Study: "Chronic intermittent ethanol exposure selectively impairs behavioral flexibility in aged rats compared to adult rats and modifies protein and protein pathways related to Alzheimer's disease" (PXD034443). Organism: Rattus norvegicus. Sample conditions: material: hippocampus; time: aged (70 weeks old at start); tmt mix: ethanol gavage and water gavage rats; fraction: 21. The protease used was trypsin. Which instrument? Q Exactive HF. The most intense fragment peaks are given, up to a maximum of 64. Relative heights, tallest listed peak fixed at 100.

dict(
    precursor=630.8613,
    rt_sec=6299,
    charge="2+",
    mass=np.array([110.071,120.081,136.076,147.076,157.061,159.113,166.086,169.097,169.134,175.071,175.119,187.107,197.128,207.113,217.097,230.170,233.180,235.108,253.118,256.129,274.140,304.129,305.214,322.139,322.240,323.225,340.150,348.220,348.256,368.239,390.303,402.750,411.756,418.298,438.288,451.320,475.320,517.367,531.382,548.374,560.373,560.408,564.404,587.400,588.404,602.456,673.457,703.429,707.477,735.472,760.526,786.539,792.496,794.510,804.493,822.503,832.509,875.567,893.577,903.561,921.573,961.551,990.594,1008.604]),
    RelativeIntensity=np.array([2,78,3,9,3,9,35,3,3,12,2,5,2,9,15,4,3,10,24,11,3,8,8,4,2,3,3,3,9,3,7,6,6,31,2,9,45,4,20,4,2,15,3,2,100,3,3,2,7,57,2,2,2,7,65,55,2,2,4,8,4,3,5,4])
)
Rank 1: (+304.21)-LGIFSVSSF
Probability correct: 99%
Precursor error: -0.5 ppm
Intensity explained: 81%
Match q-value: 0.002
Taxon: Rattus norvegicus
Measured neutral mass: 1259.708 Da
Specificity: one end was not made by the enzyme
Residues the ladder does not order: none
Peak identities: 120.081 imm(F); 147.076 internal SS-CO; 157.061 internal SS-H2O; 159.113 internal SV-CO; 166.086 y1; 169.097 internal SV-H2O; 175.071 internal SS; 187.107 internal SV; 235.108 y2-H2O; 253.118 y2; 256.129 internal SVS-H2O; 274.140 internal SVS; 305.214 cleaved tag; 322.139 y3-H2O; 340.150 y3; 390.303 a1; 418.298 b1; 475.320 b2; 560.408 a3; 588.404 b3; 707.477 a4; 735.472 b4; 794.510 a5; 804.493 b5-H2O; 822.503 b5; 893.577 a6; 903.561 b6-H2O; 921.573 b6; 990.594 b7-H2O; 1008.604 b7